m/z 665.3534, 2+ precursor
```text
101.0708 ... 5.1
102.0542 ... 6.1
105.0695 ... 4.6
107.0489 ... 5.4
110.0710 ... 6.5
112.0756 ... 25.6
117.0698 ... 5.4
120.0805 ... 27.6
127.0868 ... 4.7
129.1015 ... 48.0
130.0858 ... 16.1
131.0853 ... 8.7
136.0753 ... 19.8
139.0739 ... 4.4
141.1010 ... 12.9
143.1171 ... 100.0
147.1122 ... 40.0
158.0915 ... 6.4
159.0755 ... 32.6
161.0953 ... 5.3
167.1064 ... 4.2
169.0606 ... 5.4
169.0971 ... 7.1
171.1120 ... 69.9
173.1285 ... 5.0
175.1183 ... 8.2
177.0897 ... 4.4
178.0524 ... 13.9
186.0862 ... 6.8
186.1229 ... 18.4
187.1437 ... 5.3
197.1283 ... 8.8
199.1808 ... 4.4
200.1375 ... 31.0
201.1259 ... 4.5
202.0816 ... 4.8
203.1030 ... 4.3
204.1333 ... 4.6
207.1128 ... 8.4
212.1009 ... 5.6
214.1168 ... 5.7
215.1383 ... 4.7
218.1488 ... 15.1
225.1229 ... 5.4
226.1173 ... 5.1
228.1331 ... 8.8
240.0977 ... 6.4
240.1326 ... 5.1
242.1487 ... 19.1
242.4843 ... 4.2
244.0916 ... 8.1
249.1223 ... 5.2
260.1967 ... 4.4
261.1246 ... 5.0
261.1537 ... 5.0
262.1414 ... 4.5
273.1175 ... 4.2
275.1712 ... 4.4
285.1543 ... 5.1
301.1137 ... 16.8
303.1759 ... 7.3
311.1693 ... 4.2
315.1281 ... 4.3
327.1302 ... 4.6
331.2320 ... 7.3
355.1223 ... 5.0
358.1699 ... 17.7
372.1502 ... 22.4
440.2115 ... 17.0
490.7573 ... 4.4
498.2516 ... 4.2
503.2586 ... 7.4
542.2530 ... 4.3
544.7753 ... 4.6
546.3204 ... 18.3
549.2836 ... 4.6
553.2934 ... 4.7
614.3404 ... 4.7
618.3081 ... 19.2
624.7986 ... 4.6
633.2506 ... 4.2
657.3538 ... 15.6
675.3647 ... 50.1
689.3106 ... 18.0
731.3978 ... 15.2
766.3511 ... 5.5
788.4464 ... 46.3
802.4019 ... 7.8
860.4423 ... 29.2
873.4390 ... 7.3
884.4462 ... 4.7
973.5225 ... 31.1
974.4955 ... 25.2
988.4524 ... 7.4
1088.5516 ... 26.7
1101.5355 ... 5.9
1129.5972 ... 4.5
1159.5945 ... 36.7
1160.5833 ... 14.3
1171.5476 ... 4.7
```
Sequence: AVANE(+57.02)IENTLAK
Match confidence: 75%
Could also be: nothing close
Marked peaks:
| m/z | ion |
|---|---|
| 143.1171 | a2 |
| 171.1120 | b2 |
| 675.3647 | y6 |
| 129.1015 | y1-H2O |
| 788.4464 | y7 |
| 147.1122 | y1 |
| 1159.5945 | y10 |
| 200.1375 | y2-H2O |
| 1088.5516 | y9 |
| 372.1502 | int(ANE(+57.02)) |
| 242.1487 | b3 |
| 546.3204 | y5 |
| 130.0858 | y1-NH3 |
| 657.3538 | y6-H2O |
| 218.1488 | y2 |
| 331.2320 | y3 |
| 102.0542 | imm. E |
| 285.1543 | int(VAN) |
| 544.7753 | y9 2+ |
| 542.2530 | b5 |

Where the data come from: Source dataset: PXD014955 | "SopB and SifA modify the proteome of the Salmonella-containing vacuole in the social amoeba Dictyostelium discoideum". The study covers Dictyostelium discoideum and Salmonella enterica subsp. enterica serovar Typhimurium str. 14028S. For digestion, trypsin was used. Instrument used: Q Exactive. Fragmentation used: HCD.